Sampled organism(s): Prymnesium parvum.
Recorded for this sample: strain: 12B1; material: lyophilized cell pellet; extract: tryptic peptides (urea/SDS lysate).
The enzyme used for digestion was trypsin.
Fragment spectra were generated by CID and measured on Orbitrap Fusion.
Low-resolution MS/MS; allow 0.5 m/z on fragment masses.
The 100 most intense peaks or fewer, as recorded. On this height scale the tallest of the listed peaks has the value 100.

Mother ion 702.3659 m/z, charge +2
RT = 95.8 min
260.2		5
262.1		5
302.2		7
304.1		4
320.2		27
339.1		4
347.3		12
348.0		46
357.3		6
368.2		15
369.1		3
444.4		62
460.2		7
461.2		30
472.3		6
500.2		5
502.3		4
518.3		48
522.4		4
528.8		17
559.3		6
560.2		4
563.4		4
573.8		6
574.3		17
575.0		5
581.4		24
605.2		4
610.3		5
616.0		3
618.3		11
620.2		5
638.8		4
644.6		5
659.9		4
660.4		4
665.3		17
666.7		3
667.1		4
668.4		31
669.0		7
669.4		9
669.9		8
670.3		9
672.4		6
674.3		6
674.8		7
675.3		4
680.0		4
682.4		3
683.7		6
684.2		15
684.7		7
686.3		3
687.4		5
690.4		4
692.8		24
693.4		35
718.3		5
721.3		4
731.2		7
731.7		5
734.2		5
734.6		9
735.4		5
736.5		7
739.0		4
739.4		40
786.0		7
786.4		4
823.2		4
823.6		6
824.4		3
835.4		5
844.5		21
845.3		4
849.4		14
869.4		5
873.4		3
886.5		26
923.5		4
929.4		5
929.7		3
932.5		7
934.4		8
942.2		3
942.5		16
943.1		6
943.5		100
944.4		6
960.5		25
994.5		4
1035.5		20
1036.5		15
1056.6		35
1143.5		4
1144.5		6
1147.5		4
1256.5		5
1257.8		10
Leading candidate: (fo)-VGYLGFASHPSLK
Probability correct: 90%
Modifications: formylation on the N-terminus; Precursor error: -5.2 ppm; Share of listed intensity explained: 57%; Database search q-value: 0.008; Source protein: Carboxylic ester hydrolase (AB1Y20_017621, A0AB34JN88); Location: 181-193; Order not fixed by the main ion series: V1-Y3
Peaks accounted for: 260.2 is y2; 320.2 is a3; 347.3 is y3; 348.0 is b3; 444.4 is y4; 461.2 is b4; 500.2 is b5-18; 518.3 is b5; 528.8 is y10^2+; 563.4 is y5-18; 581.4 is y5; 665.3 is b6; 668.4 is y6; 693.4 is precursor-18^2+; 736.5 is b7; 739.4 is y7; 869.4 is y8-17; 886.5 is y8; 932.5 is a9; 942.5 is b9-18; 943.5 is y9; 944.4 is y9 iso1; 960.5 is b9; 1056.6 is y10; 1144.5 is b11; 1257.8 is b12